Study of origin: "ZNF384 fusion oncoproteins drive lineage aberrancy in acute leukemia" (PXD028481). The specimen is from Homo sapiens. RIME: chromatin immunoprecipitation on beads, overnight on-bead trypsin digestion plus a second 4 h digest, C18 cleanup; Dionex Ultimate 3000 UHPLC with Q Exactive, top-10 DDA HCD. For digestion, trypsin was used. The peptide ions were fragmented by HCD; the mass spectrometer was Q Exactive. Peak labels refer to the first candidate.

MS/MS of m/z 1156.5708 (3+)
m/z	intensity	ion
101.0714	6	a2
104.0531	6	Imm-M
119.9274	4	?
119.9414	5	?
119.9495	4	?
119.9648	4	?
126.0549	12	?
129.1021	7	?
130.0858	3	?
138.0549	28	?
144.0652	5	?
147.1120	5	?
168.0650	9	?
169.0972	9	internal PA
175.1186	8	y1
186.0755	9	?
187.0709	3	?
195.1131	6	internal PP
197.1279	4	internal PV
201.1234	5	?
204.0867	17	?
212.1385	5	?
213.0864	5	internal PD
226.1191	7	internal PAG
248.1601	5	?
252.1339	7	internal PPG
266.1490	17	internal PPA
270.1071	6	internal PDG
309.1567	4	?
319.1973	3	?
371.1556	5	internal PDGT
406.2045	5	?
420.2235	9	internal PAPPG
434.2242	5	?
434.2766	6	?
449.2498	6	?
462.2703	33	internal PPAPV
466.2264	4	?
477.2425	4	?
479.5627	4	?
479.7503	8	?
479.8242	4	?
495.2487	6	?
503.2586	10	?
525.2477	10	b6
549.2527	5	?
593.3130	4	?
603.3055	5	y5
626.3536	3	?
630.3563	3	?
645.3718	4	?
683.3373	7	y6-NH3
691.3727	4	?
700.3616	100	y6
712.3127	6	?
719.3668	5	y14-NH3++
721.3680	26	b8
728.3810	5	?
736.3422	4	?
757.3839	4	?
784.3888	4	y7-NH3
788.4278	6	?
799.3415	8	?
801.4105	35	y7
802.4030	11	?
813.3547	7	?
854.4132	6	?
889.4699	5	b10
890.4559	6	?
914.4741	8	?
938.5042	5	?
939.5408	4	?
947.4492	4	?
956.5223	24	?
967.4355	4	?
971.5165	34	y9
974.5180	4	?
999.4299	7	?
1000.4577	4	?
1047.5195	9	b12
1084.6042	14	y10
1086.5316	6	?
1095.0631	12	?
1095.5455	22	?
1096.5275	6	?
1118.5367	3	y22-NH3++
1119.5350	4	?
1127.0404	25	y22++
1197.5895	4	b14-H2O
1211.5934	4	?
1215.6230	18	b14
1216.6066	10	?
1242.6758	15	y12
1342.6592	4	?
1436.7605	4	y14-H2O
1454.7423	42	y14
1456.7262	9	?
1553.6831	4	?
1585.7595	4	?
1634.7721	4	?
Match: GAMPPAPVPAGTPAPPGPATMM[Oxidation]PDGTLGLTPPTTER (low, 50%); else GAMPPAPVPAGTPAPPGPATM[Oxidation]MPDGTLGLTPPTTER (low, 40%)
From protein: Non-POU domain-containing octamer-binding protein (NONO, Q15233) | Position in protein: 399-434 | Species: Homo sapiens | Observed mass: 3466.691 Da